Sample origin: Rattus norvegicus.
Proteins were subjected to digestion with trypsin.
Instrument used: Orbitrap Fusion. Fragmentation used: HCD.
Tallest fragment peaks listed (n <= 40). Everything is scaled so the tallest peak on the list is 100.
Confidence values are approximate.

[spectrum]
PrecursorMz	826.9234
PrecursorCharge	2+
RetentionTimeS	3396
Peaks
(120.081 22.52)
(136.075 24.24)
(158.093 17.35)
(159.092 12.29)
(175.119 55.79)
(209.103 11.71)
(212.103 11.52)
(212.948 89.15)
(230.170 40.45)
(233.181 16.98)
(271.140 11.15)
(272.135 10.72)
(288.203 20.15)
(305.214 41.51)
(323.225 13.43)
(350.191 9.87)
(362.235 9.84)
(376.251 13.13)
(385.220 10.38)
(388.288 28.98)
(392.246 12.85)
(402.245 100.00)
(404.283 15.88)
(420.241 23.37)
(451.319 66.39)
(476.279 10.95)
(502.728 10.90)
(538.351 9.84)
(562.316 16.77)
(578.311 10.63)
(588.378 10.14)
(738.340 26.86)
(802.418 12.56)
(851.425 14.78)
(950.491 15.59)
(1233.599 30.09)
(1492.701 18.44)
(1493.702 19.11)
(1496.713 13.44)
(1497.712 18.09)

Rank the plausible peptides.
[TMTpro]-DGTC[Carbamidomethyl]IVWDLNR - 99%

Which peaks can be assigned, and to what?
158.093 (y1-NH3), 159.092 (W immonium), 175.119 (y1), 272.135 (y2-NH3), 305.214 (cleaved tag), 385.220 (y3-NH3), 392.246 (a1), 402.245 (y3), 420.241 (b1), 578.311 (b3), 738.340 (b4), 802.418 (y6), 851.425 (b5), 950.491 (b6), 1233.599 (y10)

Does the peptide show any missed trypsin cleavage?
None were missed.

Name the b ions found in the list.
b1, b3, b4, b5 and b6.